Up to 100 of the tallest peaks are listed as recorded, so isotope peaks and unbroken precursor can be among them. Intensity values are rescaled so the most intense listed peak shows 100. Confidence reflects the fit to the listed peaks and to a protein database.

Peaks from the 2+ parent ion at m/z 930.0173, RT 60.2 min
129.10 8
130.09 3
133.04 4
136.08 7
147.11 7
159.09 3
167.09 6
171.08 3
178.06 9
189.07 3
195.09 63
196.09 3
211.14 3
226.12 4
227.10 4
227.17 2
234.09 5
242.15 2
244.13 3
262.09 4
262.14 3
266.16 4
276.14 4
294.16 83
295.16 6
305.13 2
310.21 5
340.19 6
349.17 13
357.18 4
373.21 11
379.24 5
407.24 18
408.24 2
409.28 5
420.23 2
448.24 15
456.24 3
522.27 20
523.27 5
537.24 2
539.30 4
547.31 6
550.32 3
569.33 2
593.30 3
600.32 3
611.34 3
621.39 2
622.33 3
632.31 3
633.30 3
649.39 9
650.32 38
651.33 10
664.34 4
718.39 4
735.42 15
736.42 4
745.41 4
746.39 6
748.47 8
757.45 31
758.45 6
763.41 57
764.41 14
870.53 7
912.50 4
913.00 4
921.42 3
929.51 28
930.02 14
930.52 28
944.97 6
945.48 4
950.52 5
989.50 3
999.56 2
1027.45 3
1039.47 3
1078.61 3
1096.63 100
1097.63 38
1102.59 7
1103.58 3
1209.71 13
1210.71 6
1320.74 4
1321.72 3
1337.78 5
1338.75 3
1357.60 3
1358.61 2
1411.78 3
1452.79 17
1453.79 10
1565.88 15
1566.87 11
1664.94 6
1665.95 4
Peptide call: GHVIDQIPELPLVVSDK
Confidence: 0.99
Could also be: none in contention
Elemental formula: C84H139N21O26; Monoisotopic mass: 1858.0200 Da; Intensity explained: 84%; Bond coverage: 15 of 16; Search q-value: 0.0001; Source protein: Large ribosomal subunit protein uL4 C-terminal domain-containing protein (PSYICH_LOCUS5565, A0A9P0CRF0); Organism: Psylliodes chrysocephalus; Observed mass: 1858.020 Da; Order not fixed by the main ion series: G1-H2
Fragment annotation: y1-H2O = 129.10, y1-NH3 = 130.09, y1 = 147.11, a2 = 167.09, b2 = 195.09, b2 iso1 = 196.09, internal IP = 211.14, internal PE = 227.10, internal QI = 242.15, y2-H2O = 244.13, y2 = 262.14, a3 = 266.16, b3-H2O = 276.14, b3 = 294.16, b3 iso1 = 295.16, internal PLV = 310.21, internal IPE = 340.19, y3 = 349.17, internal IDQ = 357.18, a4 = 379.24, b4 = 407.24, b4 iso1 = 408.24, internal PLVV = 409.28, y4 = 448.24, internal VIDQ = 456.24, b5 = 522.27, b5 iso1 = 523.27, y5 = 547.31, internal PELPL = 550.32, b11^2 = 600.32, internal PLVVSD = 611.34, a6 = 622.33, b6-H2O = 632.31, b6-NH3 = 633.30, internal PELPLV = 649.39, b6 = 650.32, b6 iso1 = 651.33, y13-NH3^2 = 718.39, a7 = 735.42, a7 iso1 = 736.42, b7-NH3 = 746.39, y7 = 757.45, y7 iso1 = 758.45, b7 = 763.41, b7 iso1 = 764.41, y8 = 870.53, precursor^2 = 930.02, precursor^2 iso1 = 930.52, b9 = 989.50, y9 = 999.56, y10-H2O = 1078.61, y10 = 1096.63, y10 iso1 = 1097.63, b10 = 1102.59, y11 = 1209.71, y11 iso1 = 1210.71, y12-NH3 = 1320.74, y12 = 1337.78, b13 = 1411.78, y13 = 1452.79, y13 iso1 = 1453.79, y14 = 1565.88, y14 iso1 = 1566.87, y15 = 1664.94, y15 iso1 = 1665.95

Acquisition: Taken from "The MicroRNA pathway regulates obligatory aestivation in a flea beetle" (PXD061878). Taxon: Psylliodes chrysocephalus. Sample details: material: whole body, adult females (pool of 4). Digest: trypsin. MS2 spectra: HCD, acquired on Q Exactive.